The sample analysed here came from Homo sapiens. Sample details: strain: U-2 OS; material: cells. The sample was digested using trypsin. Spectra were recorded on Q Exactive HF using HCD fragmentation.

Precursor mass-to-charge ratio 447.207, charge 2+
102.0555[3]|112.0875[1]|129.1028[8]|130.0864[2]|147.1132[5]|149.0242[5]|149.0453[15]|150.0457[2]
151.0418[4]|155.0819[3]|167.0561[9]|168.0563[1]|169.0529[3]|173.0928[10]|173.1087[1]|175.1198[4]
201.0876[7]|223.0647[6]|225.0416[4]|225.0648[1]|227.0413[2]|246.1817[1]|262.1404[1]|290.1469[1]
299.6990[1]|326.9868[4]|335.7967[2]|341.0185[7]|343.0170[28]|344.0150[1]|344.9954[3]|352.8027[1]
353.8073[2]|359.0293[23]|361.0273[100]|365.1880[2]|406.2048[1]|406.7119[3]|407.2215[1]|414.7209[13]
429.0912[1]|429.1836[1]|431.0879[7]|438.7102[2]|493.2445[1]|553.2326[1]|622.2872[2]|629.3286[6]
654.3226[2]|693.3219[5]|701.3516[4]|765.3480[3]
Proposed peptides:
- AEAEQM[+15.9949]AK (confidence 0.90)
PTMs: oxidation on M6; Chemical formula: C35H60N10O15S; Calculated monoisotopic mass: 892.3960 Da; Explained intensity: 15%; Bond coverage: 5 of 7; From protein: Flotillin-1 (FLOT1, O75955); Neutral mass: 892.399 Da; Order not shown by the fragments: A1-E2, M6-A7
Peak identities: 147.11 -> y1 +K, 365.19 -> y3 +M[+15.9949]A, 493.24 -> y4 +Q, 622.29 -> y5 +E, 693.32 -> y6 +A, 201.09 -> b2 +AE, 129.10 -> y1-H2O, 130.09 -> y1-NH3, 629.33 -> y6-CH4SO, 173.09 -> a2, 102.06 -> Imm-E